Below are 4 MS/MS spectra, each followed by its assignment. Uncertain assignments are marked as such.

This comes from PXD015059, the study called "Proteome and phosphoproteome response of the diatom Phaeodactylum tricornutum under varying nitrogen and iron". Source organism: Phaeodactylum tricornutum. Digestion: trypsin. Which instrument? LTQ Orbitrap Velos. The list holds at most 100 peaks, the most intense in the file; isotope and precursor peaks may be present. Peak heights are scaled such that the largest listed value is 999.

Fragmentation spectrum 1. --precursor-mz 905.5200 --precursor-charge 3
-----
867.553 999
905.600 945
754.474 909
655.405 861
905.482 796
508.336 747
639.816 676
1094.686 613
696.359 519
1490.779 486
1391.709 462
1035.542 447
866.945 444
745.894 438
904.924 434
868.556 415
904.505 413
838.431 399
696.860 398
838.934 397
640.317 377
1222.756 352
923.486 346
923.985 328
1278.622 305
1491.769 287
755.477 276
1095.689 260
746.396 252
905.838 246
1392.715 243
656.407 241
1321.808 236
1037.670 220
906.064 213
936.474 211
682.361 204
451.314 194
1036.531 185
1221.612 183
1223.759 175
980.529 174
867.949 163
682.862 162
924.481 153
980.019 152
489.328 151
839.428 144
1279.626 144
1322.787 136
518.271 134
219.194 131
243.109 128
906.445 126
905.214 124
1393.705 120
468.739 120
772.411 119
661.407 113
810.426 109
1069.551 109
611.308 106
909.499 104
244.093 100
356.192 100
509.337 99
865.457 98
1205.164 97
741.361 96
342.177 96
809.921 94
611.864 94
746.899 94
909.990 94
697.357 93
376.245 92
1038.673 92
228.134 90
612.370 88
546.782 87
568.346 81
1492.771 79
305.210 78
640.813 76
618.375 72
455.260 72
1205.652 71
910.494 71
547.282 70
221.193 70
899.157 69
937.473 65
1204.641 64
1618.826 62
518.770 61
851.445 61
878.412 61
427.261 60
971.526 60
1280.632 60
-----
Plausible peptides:
#1 (+304.21)-AIEGNM(+15.99)VGEGIVQGGIIVFGK(+304.21) selected as M+2, 0.99
Fragment ions:
228.134: int. VQ
243.109: int. QGG
244.093: int. GEG
305.210: whole tag
342.177: int. VQGG
356.192: int. QGGI
376.245: b_1
451.314: y_1
489.328: b_2
508.336: y_2
509.337: y_2 13C
611.864: y_9^2+
612.370: y_9^2+ 13C
618.375: b_3
655.405: y_3
656.407: y_3 13C
661.407: y_10^2+
754.474: y_4
755.477: y_4 13C
772.411: b_5-NH3
867.553: y_5
868.556: y_5 13C
899.157: p-NH3^3+
936.474: b_6
937.473: b_6 13C
1035.542: b_7
1037.670: y_7
1038.673: y_7 13C
1094.686: y_8
1095.689: y_8 13C
1221.612: b_9
1222.756: y_9
1223.759: y_9 13C
1278.622: b_10
1279.626: b_10 13C
1280.632: b_10 13C2
1321.808: y_10
1391.709: b_11
1392.715: b_11 13C
1490.779: b_12
1618.826: b_13

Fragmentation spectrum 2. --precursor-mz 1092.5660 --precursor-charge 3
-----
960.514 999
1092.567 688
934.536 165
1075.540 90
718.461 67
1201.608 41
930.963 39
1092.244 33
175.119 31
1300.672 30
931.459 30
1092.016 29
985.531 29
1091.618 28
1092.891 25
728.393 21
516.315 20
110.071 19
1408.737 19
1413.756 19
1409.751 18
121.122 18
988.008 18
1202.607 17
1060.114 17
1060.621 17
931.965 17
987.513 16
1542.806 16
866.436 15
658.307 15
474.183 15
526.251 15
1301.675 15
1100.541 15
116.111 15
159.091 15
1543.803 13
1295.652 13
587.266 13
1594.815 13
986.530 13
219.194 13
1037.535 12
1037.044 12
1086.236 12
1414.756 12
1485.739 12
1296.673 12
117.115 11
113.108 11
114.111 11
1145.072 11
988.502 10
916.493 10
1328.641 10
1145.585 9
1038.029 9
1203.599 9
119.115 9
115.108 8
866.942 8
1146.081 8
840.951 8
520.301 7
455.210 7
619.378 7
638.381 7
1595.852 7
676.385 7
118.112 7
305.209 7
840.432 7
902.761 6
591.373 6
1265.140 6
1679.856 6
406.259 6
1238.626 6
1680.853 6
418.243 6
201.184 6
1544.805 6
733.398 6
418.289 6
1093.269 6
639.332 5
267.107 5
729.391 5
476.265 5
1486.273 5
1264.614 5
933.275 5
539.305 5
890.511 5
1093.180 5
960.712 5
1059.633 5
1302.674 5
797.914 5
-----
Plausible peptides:
#1 (+304.21)-TNVGGPSSSFGIWHELVTDGTVPDIVER selected as M+2, 0.90
Fragment ions:
110.071: H immonium
113.108: reporter
114.111: reporter
115.108: reporter
116.111: reporter
117.115: reporter
118.112: reporter
119.115: reporter
121.122: reporter
159.091: W immonium
175.119: y_1
406.259: b_1
516.315: y_4
520.301: b_2
591.373: a_3
619.378: b_3
676.385: b_4
728.393: y_6
729.391: y_6 13C
840.432: y_15^2+
866.436: b_14^2+
866.942: b_14^2+ 13C
930.963: b_15^2+
931.459: b_15^2+ 13C
931.965: b_15^2+ 13C2
985.531: y_9
986.530: y_9 13C
987.513: b_16^2+
988.008: b_16^2+ 13C
988.502: b_16^2+ 13C2
1037.044: b_17^2+
1145.072: b_19^2+
1201.608: y_11
1202.607: y_11 13C
1238.626: b_10
1265.140: b_22-NH3^2+
1295.652: b_11
1300.672: y_12
1301.675: y_12 13C
1302.674: y_12 13C2
1408.737: b_12
1409.751: b_12 13C
1413.756: y_13
1414.756: y_13 13C
1542.806: y_14
1543.803: y_14 13C
1544.805: y_14 13C2
1594.815: b_13
1679.856: y_15
1680.853: y_15 13C

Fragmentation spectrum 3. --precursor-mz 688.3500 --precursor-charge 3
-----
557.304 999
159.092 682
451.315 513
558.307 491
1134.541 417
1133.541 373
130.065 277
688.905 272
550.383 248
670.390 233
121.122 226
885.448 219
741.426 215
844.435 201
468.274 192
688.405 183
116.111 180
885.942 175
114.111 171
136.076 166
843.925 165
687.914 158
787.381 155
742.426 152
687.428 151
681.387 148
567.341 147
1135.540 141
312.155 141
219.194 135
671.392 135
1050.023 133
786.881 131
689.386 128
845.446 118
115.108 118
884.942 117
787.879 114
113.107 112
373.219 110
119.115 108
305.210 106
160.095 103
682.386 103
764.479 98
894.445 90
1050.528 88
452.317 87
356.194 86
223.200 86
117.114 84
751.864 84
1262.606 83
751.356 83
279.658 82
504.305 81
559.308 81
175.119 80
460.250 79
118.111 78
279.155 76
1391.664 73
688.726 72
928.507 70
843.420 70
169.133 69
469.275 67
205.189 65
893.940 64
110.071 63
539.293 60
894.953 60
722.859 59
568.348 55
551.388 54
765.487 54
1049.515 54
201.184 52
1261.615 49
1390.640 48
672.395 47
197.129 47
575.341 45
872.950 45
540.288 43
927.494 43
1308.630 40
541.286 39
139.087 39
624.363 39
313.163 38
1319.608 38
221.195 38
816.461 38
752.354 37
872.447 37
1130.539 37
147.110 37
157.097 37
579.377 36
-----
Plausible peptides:
#1 (+304.21)-YVGGYSSDWALPSPTR selected as M+3, 0.99
Fragment ions:
113.107: reporter
114.111: reporter
115.108: reporter
116.111: reporter
117.114: reporter
118.111: reporter
119.115: reporter
121.122: reporter
136.076: Y immonium
157.097: int. VG
159.092: W immonium
160.095: W immonium 13C
175.119: y_1
279.155: y_5^2+
279.658: y_5^2+ 13C
305.210: whole tag
356.194: y_3-NH3
373.219: y_3
460.250: y_4
468.274: b_1
469.275: b_1 13C
539.293: y_5-H2O
557.304: y_5
558.307: y_5 13C
559.308: y_5 13C2
567.341: b_2
568.348: b_2 13C
624.363: b_3
670.390: y_6
671.392: y_6 13C
672.395: y_6 13C2
681.387: b_4
682.386: b_4 13C
741.426: y_7
742.426: y_7 13C
844.435: b_5
845.446: b_5 13C
927.494: y_8
1133.541: b_8
1134.541: b_8 13C
1135.540: b_8 13C2
1319.608: b_9
1390.640: b_10

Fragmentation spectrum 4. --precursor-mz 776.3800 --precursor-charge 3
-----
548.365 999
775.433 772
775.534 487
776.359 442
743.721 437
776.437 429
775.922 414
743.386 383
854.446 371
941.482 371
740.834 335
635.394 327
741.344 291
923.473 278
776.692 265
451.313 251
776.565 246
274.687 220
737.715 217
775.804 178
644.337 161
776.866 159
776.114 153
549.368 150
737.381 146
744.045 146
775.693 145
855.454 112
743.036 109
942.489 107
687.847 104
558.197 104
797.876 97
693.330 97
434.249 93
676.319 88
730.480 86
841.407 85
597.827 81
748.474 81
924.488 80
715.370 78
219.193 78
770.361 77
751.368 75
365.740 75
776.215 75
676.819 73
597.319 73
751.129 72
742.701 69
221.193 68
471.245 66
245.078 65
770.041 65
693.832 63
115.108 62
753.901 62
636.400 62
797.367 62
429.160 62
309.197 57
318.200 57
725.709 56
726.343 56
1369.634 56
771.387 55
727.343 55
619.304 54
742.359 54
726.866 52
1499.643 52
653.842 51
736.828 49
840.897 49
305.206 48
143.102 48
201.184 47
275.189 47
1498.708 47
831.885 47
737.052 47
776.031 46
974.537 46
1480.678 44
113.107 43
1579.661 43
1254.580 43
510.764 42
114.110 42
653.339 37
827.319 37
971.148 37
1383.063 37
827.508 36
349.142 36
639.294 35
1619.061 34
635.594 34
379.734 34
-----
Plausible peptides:
#1 (+304.21)-ESGYISPS(+79.97)EDELSPK(+304.21) selected as M+1, 0.70
#2 (+304.21)-ESGYISPSEDELS(+79.97)PK(+304.21) selected as M+1, 0.20
The fragments leave the site open.
Fragment ions under the best match:
113.107: reporter
114.110: reporter
115.108: reporter
274.687: y_2^2+
275.189: y_2^2+ 13C
309.197: y_3-H2O^2+
318.200: y_3^2+
365.740: y_4-H2O^2+
434.249: b_1
451.313: y_1
548.365: y_2
549.368: y_2 13C
635.394: y_3
636.400: y_3 13C
644.337: y_9-H3PO4^2+
687.847: y_10-H3PO4^2+
693.330: y_9^2+
693.832: y_9^2+ 13C
730.480: y_4-H2O
736.828: y_10^2+
743.386: p-H3PO4^3+
743.721: p-H3PO4^3+ 13C
748.474: y_4
770.041: p-H2O^3+
770.361: p-NH3^3+
854.446: b_5
855.454: b_5 13C
923.473: b_6-H2O
941.482: b_6
942.489: b_6 13C
974.537: y_6-H2O
1480.678: b_11-H3PO4